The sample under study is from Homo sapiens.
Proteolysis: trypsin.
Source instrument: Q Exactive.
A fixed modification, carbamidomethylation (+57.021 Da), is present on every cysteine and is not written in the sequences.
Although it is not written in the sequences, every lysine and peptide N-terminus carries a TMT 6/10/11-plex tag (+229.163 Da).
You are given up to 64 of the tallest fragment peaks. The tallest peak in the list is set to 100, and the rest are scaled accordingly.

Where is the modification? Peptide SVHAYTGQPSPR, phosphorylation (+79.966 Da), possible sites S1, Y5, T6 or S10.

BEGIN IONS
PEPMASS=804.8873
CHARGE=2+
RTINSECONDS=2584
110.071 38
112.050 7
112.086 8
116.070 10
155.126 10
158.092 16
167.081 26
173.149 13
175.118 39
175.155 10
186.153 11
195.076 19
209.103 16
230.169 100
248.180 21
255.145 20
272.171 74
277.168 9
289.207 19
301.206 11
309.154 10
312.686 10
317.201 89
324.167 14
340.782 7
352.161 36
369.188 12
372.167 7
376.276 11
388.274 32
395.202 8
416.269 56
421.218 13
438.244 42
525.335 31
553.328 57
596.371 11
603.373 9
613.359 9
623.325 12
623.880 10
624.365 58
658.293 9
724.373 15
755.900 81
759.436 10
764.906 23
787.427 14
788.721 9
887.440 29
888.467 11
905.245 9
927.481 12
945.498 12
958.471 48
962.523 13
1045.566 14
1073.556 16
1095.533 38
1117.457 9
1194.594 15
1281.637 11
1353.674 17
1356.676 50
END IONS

Site = S10; peptide = SVHAYTGQPS[+79.9663]PR. The signal assigned to b6+ at 888.467, b7+ at 945.498 and b8+ at 1073.556 is compatible with S10 and not with T6. The signal assigned to b5+ at 787.427, b7+ at 945.498 and b8+ at 1073.556 is compatible with S10 and not with Y5. The ion evidence from b1+ at 317.201, b3+ at 553.328 and b4+ at 624.365 matches a modified S10 and not a modification on S1.

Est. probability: 99%
Peak assignments: 230.169: cleaved tag, 317.201: b1+, 755.900: p-H3PO4++, 272.171: y2+, 624.365: b4+, 553.328: b3+, 416.269: b2+, 958.471: y9-H3PO4+, 438.244: y4-H3PO4+, 175.118: y1+, 110.071: immonium H, 1095.533: y10-H3PO4+, 388.274: a2+, 525.335: a3+, 887.440: y8-H3PO4+, 255.145: y2-NH3+, 289.207: a1+, 158.092: y1-NH3+, 1073.556: b8+, 209.103: internal-HA, 724.373: y7-H3PO4+, 1194.594: y11-H3PO4+, 787.427: b5+, 1045.566: a8+, 945.498: b7+, 927.481: b7-H2O+, 623.325: y6-H3PO4+, 596.371: a4+, 888.467: b6+, 759.436: a5+, 112.086: immonium R-NH3, 372.167: internal-HAY